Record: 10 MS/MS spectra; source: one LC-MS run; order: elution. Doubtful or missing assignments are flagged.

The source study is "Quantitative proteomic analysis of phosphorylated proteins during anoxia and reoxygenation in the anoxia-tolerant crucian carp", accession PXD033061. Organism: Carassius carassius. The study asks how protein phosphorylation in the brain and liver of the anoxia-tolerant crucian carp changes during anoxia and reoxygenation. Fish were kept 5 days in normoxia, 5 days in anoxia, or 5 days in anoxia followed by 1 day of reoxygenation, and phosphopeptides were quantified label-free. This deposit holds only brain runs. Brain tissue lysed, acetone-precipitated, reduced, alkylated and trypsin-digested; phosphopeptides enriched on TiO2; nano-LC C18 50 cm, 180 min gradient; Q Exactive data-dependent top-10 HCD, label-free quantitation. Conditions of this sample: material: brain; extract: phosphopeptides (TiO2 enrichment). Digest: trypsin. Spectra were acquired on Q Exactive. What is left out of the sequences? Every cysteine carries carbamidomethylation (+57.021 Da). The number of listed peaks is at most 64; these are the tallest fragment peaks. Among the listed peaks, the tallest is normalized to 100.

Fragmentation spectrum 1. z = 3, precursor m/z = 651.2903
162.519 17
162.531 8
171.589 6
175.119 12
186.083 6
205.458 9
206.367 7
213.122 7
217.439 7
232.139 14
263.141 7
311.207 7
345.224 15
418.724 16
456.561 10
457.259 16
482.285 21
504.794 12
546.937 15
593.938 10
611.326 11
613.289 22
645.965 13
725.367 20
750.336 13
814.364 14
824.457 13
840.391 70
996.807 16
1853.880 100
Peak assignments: y1 = 175.119, y2 = 232.139, y3 = 345.224, y4 = 482.285, y5 = 611.326, y6 = 725.367, y7 = 840.391, b4-H2O++ = 263.141, b5-NH3 = 613.289, b7-H3PO4 = 814.364
Top hit: KVEWSS[Phospho]DTVDNEHLGR
Certainty: low, 50%
Other contenders: KVEWS[Phospho]SDTVDNEHLGR (low, 45%); KVEWSSDT[Phospho]VDNEHLGR (very low, 5%)
Positional isomers that this scan does not fully resolve.
Precursor neutral mass: 1950.849 Da

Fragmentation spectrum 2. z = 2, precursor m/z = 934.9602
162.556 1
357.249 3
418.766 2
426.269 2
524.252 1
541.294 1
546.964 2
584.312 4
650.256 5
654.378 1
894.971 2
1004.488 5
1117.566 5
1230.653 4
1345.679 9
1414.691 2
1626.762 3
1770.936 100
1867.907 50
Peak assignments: y3 = 357.249, y4 = 524.252, b5 = 584.312, b8 = 1004.488, b9 = 1117.566, b10 = 1230.653, b11 = 1345.679, y4-H3PO4 = 426.269, y5-H3PO4 = 541.294, y6-H3PO4 = 654.378, b12-H3PO4 = 1414.691
Top hit: AIRQDYQEILDS[Phospho]PIK
Certainty: fairly high, 90%
Calculated mass: 1867.9081 Da | Precursor error: -1.2 ppm | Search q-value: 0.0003 | Precursor neutral mass: 1867.906 Da

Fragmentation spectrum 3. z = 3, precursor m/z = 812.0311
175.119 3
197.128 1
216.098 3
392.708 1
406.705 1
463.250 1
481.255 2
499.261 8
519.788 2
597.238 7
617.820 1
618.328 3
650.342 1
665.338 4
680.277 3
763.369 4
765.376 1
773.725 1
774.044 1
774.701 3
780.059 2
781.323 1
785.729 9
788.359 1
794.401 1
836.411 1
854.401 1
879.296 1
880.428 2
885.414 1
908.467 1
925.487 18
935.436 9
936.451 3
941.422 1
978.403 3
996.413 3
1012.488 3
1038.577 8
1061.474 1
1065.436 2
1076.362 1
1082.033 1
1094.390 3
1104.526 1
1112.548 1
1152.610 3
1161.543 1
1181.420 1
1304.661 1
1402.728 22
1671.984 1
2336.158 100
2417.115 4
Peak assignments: y1 = 175.119, y5 = 597.238, y7 = 879.296, y10 = 1094.390, y11 = 1181.420, b7 = 665.338, b8++ = 406.705, b9 = 925.487, b9++ = 463.250, b10 = 1038.577, b10++ = 519.788, b11 = 1152.610, y5-H3PO4 = 499.261, y6-H3PO4 = 680.277, y7-H3PO4 = 781.323, y10-H3PO4 = 996.413, b8-H2O = 794.401, b9-NH3 = 908.467, b12-H2O++ = 618.328, GGT internal = 216.098
Top hit: VAAHTANFLLNTSGGTTT[Phospho]PASS[Phospho]R
Certainty: low, 50%
Other contenders: VAAHTANFLLNTSGGTTT[Phospho]PAS[Phospho]SR (low, 45%)
Positional isomers that this scan does not fully resolve.
Source protein: ATP-citrate synthase (LOC113046940, A0A6P6JVS5) | Position in protein: 430-452 | Precursor neutral mass: 2433.071 Da

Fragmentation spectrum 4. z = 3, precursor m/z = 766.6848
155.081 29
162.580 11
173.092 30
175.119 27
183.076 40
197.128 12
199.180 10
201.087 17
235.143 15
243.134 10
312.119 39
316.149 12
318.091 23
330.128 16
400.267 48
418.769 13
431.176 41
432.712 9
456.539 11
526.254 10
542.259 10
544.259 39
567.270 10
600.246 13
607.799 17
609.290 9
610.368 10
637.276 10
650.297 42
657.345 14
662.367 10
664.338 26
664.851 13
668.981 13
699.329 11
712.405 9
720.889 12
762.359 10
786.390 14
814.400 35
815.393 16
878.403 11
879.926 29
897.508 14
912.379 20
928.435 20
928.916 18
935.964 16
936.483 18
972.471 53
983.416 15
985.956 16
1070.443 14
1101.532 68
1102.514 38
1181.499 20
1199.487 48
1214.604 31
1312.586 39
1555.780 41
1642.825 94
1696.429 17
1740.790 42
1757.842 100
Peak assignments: y1 = 175.119, y3 = 400.267, y4 = 567.270, y7 = 912.379, y8 = 983.416, y9 = 1070.443, y10 = 1199.487, y10++ = 600.246, y11 = 1312.586, y15 = 1740.790, y16++ = 928.435, b2 = 201.087, b3 = 330.128, y7-H3PO4 = 814.400, y9-H3PO4 = 972.471, y10-H3PO4 = 1101.532, y10-H2O = 1181.499, y11-H3PO4 = 1214.604, y11-H3PO4++ = 607.799, y12-H3PO4++ = 664.338, y13-H3PO4++ = 720.889, y14-H3PO4 = 1555.780, y15-H3PO4 = 1642.825, y16-H3PO4 = 1757.842, y17-H3PO4++ = 935.964, b2-H2O = 183.076, b3-H2O = 312.119, a2 = 173.092, EL internal = 243.134, LDS internal = 316.149, DSD internal = 318.091, LDSD internal = 431.176
Top hit: EAELDSDLLIESASEES[Phospho]PKR
Certainty: high, 98%
Calculated mass: 2297.0312 Da | Precursor error: +0.6 ppm | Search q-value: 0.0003 | Precursor neutral mass: 2297.033 Da

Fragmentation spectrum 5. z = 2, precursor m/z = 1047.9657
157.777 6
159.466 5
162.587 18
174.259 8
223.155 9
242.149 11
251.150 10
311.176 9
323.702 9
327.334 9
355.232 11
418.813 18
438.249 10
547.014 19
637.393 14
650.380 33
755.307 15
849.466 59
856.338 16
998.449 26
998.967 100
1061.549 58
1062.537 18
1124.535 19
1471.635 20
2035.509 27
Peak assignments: y5 = 637.393, y7 = 849.466, y9 = 1061.549, b2 = 251.150, a2 = 223.155, parent-H3PO4++ = 998.967
Top hit: HLGS[Phospho]LSEDDPDPDTLYLK
Certainty: very low, 35%
Other contenders: HLGSLS[Phospho]EDDPDPDTLYLK (very low, 25%)
Positional isomers that this scan does not fully resolve.
Precursor neutral mass: 2093.917 Da

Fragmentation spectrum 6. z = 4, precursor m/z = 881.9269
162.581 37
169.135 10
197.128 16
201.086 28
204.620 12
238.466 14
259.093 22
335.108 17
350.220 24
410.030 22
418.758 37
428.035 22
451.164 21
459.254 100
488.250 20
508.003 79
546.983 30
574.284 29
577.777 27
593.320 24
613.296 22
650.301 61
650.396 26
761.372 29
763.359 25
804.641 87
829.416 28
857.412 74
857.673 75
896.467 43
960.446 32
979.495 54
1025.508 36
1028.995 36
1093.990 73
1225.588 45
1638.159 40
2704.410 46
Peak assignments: y5 = 459.254, y6 = 574.284, b3 = 350.220, b8 = 896.467, b9 = 1025.508, b10++ = 577.777, b11 = 1225.588, b11++ = 613.296, y19-H3PO4++ = 979.495
Top hit: VIHDNFGIEEALMTTVHAYTATQKT[Phospho]VDGPSAK
Certainty: very low, 15%
Other contenders: VIHDNFGIEEALMTTVHAYT[Phospho]ATQKTVDGPSAK (very low, 15%); VIHDNFGIEEALMT[Phospho]TVHAYTATQKTVDGPSAK (very low, 15%); VIHDNFGIEEALMTTVHAY[Phospho]TATQKTVDGPSAK (very low, 15%)
Positional isomers that this scan does not fully resolve.
Precursor neutral mass: 3523.678 Da

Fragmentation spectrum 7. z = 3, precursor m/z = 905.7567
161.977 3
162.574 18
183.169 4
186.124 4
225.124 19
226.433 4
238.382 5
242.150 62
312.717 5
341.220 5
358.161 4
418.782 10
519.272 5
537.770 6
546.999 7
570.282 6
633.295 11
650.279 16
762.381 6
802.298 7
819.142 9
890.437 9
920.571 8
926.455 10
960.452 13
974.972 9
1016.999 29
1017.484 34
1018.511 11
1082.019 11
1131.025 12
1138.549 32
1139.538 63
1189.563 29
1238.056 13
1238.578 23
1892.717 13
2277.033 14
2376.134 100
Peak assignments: y5 = 633.295, y7 = 890.437, y9 = 1138.549, b2 = 242.150, b3 = 341.220, y16-H3PO4++ = 960.452, y17-H3PO4++ = 1016.999, y19-H3PO4 = 2277.033, y20-H3PO4 = 2376.134, b2-NH3 = 225.124, DEL internal = 358.161
Top hit: LQVDELS[Phospho]QDEQLVTFEKNEGWK
Certainty: fairly high, 90%
Calculated mass: 2714.2477 Da | Precursor error: +0.2 ppm | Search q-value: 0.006 | Source protein: Syntaxin-12 (LOC113060037, A0A6P6LJ22) | Position in protein: 161-182 | Precursor neutral mass: 2714.248 Da

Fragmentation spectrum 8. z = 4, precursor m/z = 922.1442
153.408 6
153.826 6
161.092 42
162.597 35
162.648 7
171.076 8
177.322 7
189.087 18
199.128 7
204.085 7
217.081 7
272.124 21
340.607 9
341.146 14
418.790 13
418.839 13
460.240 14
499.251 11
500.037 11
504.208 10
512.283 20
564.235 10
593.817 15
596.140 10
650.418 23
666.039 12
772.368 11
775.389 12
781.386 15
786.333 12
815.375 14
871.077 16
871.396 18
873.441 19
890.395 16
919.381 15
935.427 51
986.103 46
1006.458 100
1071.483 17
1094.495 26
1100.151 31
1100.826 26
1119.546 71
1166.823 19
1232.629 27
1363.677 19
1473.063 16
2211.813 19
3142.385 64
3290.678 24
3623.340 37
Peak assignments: y3++ = 199.128, y4 = 512.283, y6 = 772.368, y7 = 935.427, y8 = 1006.458, y9 = 1119.546, y10 = 1232.629, y11 = 1363.677, y23+++ = 871.077, b2 = 189.087, b2-H2O = 171.076, b3-H2O = 272.124, a2 = 161.092
Top hit: TSTSSWS[Phospho]EEPAHSNMDISTGHMILAYMEDHLK
Certainty: very low, 20%
Other contenders: TSTSS[Phospho]WSEEPAHSNMDISTGHMILAYMEDHLK (very low, 15%); TSTSSWSEEPAHS[Phospho]NMDISTGHMILAYMEDHLK (very low, 15%); TSTSSWSEEPAHSNMDIS[Phospho]TGHMILAYMEDHLK (very low, 15%)
Positional isomers that this scan does not fully resolve.
Precursor neutral mass: 3684.548 Da

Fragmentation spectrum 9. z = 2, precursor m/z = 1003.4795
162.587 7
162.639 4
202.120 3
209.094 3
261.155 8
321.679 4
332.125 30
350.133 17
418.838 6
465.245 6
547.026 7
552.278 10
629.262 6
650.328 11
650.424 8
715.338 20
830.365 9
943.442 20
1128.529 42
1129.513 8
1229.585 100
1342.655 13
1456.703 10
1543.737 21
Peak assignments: y2 = 261.155, y4 = 465.245, y13 = 1456.703, y14 = 1543.737, b3 = 350.133, b3-H2O = 332.125
Top hit: DSFLSSLTGQLDYNGFNK
Certainty: fairly high, 90%
Calculated mass: 2004.9429 Da | Precursor error: +0.8 ppm | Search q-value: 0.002 | Source protein: Trifunctional enzyme subunit alpha, mitochondrial (hadhab, A0A6P6R934) | Position in protein: 423-440 | Precursor neutral mass: 2004.944 Da

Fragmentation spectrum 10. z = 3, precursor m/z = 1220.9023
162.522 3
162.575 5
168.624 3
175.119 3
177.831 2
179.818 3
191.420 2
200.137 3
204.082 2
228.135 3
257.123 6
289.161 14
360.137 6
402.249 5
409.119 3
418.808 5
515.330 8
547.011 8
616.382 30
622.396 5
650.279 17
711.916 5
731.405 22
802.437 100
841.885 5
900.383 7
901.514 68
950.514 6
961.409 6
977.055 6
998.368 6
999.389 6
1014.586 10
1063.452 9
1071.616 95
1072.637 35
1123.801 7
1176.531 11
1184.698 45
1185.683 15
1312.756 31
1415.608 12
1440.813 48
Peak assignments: y1 = 175.119, y2 = 289.161, y3 = 402.249, y4 = 515.330, y5 = 616.382, y6 = 731.405, y7 = 802.437, y8 = 901.514, y9 = 1014.586, y10 = 1071.616, y11 = 1184.698, y12 = 1312.756, y13 = 1440.813, b2 = 228.135, b8 = 998.368, y13-H2O++ = 711.916, b8-H3PO4 = 900.383, b9-H3PO4 = 1063.452, b10-H3PO4 = 1176.531, a2 = 200.137, QQ internal = 257.123, TEE internal = 360.137
Top hit: LNS[Phospho]QQSMEYLTEEECAQVQQLGLVADTLINR
Certainty: low, 50%
Other contenders: LNSQQS[Phospho]MEYLTEEECAQVQQLGLVADTLINR (low, 45%)
Positional isomers that this scan does not fully resolve.
Source protein: Diacylglycerol kinase (LOC113105725, A0A6P6PPS4) | Position in protein: 884-914 | Precursor neutral mass: 3659.685 Da